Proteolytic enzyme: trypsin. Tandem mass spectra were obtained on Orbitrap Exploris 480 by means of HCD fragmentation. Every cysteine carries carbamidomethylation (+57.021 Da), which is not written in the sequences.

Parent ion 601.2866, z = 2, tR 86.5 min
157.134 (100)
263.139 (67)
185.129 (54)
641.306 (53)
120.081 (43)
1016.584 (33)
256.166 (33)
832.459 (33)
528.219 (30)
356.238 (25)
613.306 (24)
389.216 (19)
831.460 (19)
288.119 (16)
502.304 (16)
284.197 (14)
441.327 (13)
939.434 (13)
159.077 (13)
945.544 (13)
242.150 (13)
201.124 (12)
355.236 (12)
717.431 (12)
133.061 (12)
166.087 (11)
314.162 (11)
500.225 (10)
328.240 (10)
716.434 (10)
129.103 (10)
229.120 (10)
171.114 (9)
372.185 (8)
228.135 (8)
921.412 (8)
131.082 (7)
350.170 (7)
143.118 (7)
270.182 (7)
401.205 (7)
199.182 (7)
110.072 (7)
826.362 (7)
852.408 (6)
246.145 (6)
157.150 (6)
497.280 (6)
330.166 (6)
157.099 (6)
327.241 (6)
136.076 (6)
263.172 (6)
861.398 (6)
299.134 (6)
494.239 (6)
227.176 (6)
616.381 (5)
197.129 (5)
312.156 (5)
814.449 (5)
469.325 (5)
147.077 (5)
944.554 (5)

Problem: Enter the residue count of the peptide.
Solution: Its length is 11 residues.

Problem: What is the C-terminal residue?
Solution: Phenylalanine (F)

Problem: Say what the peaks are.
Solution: 110.072 imm. H | 120.081 imm. F | 166.087 y1 | 263.139 y2 | 299.134 internal PNS | 312.156 b6-H2O^2+ | 350.170 y3 | 500.225 a5 | 528.219 b5 | 641.306 b6 | 852.408 b8 | 921.412 b9-H2O | 939.434 b9

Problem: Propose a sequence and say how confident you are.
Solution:
#1 FGGEHIPNSPF [99%]